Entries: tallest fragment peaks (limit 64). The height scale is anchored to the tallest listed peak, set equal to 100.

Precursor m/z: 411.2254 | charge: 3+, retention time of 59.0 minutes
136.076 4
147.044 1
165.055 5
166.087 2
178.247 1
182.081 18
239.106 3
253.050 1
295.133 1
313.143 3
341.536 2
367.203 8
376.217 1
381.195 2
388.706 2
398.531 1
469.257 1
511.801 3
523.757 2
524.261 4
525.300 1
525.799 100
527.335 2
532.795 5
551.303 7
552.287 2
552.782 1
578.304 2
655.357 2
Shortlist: {"GRYFKVWLY": "very strong"}
Modifications: none
Formula: C63H86N14O12
Calculated monoisotopic mass: 1230.6550 Da
Mass error: -0.5 ppm
Protein match: Carnitine O-palmitoyltransferase 1, liver isoform (CPT1A, P50416)
Location: 340-348
Protein's organism: Homo sapiens
Residues whose order the peaks leave open: G1-F4, K5-V6
Labelled peaks:
- 136.076: Y immonium
- 182.081: y1
- 376.217: b6++
- 469.257: b7++
- 524.261: b4
- 525.799: b8++
- 527.335: internal-KVWL

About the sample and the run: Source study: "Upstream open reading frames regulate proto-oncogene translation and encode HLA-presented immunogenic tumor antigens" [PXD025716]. The material is from Homo sapiens. Conditions of this sample: material: CD34-enriched hematopoietic progenitor cells from mobilized blood; clinical group: benign (no hematological malignancy); extract: HLA class I peptides (W6/32 immunoaffinity); method: nano-LC-MS/MS, Orbitrap Fusion Lumos, CID, positive. Digestion protocol: none (no protease). Fragmentation method: CID.